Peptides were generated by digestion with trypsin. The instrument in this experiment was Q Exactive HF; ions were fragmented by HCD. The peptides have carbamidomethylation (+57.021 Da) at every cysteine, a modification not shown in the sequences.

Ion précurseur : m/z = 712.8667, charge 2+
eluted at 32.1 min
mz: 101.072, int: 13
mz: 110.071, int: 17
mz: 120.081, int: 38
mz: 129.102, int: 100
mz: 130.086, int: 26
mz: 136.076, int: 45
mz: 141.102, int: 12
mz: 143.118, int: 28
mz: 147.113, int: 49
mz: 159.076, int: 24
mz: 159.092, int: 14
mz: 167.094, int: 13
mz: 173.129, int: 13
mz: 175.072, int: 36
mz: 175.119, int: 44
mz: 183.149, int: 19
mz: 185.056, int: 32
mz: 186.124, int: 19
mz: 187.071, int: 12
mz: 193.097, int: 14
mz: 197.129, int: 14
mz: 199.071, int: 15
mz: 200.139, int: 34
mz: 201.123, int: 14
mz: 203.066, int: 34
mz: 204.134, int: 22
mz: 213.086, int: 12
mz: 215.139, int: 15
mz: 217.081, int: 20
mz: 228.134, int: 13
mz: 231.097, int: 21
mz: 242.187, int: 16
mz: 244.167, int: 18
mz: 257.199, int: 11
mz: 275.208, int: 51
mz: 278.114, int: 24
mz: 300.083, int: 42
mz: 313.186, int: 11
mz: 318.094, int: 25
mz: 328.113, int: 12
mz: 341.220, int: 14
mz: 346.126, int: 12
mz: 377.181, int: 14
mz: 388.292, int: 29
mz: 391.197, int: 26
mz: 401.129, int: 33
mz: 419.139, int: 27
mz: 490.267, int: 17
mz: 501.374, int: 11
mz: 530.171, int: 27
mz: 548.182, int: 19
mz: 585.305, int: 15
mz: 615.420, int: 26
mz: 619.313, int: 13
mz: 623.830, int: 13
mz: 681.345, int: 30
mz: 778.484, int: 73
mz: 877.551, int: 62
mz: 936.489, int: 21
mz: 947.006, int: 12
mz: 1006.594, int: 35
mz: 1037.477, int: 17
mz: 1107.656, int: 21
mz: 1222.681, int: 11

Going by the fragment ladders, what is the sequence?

Precursor m/z 712.8667 at 2+ works out to 1423.719 Da neutral mass.

Take water plus a proton (19.018) as the start and read the y series from the C-terminus:
y1 147.113: +128.095 = K
y2 275.208: +128.095 = K
y3 388.292: +113.084 = L/I
y4 501.374: +113.082 = L/I
y5 615.420: +114.046 = N
y6 778.484: +163.064 = Y
y7 877.551: +99.067 = V
y8 1006.594: +129.043 = E
The gap from the last y ion to the whole peptide (MH+) is 418.13, which corresponds to a gap, not read here

b series, read from the N-terminus, beginning at a proton (1.007):
b2 203.066: +202.059 = possibly A + M, or D + S (order not shown)
b3 318.094: +115.028 = D
b4 419.139: +101.045 = T
b5 548.182: +129.043 = E

Combined: <202.059>DTEVYNLLKK. These steps give only the mass of each gap. Read L as L or I.

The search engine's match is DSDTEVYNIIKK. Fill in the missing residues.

DS weighs 202.059, for the gap of 202.059.
Peptide mass: 1423.719 Da (calculated).

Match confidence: high
Ion assignments:
- 129.102: y1-H2O
- 130.086: y1-NH3
- 136.076: Imm-Y
- 147.113: y1
- 175.072: a2
- 185.056: b2-H2O
- 199.071: internal DT-H2O
- 200.139: internal NI-CO
- 203.066: b2
- 213.086: internal TE-H2O
- 217.081: internal DT
- 228.134: internal NI
- 231.097: internal TE
- 242.187: internal IK
- 257.199: y2-H2O
- 275.208: y2
- 278.114: internal YN
- 300.083: b3-H2O
- 318.094: b3
- 328.113: internal DTE-H2O
- 341.220: internal NII
- 346.126: internal DTE
- 377.181: internal VYN
- 388.292: y3
- 391.197: internal YNI
- 401.129: b4-H2O
- 419.139: b4
- 490.267: internal VYNI
- 501.374: y4
- 530.171: b5-H2O
- 548.182: b5
- 615.420: y5
- 778.484: y6
- 877.551: y7
- 1006.594: y8